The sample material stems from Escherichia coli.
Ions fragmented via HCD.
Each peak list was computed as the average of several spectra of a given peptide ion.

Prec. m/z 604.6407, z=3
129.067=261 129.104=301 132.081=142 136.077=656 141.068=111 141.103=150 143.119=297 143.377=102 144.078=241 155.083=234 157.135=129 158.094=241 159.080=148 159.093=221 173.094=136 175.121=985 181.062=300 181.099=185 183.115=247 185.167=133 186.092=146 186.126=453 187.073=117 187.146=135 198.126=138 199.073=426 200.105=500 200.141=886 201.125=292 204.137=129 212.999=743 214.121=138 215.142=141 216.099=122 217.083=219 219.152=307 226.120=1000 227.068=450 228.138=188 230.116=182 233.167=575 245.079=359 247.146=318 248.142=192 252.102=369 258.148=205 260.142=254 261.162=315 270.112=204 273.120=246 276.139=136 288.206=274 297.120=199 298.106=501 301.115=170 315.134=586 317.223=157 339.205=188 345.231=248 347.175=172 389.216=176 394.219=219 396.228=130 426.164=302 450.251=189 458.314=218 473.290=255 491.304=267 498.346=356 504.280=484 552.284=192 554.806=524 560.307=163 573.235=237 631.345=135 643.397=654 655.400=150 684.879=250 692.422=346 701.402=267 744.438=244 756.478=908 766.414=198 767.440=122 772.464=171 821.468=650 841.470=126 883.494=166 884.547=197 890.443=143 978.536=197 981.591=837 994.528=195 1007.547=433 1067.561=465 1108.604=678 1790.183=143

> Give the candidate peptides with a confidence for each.
EDAQFITWEH[Carbamidomethyl]PLIR
Match probability: 98%

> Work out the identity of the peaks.
175.121 y1 +R, 288.206 y2 +I, 498.346 y4 +PL, 692.422 y5 +H[Carbamidomethyl], 821.468 y6 +E, 1007.547 y7 +W, 504.280 y7++, 1108.604 y8 +T, 554.806 y8++, 684.879 y10++ +FI, 245.079 b2 +ED, 158.094 y1-NH3, 227.068 b2-H2O, 298.106 b3-H2O, 426.164 b4-H2O, 573.235 b5-H2O, 217.083 a2, 315.134 int. DAQ, 347.175 int. AQF, 389.216 int. QFI, 159.093 immonium W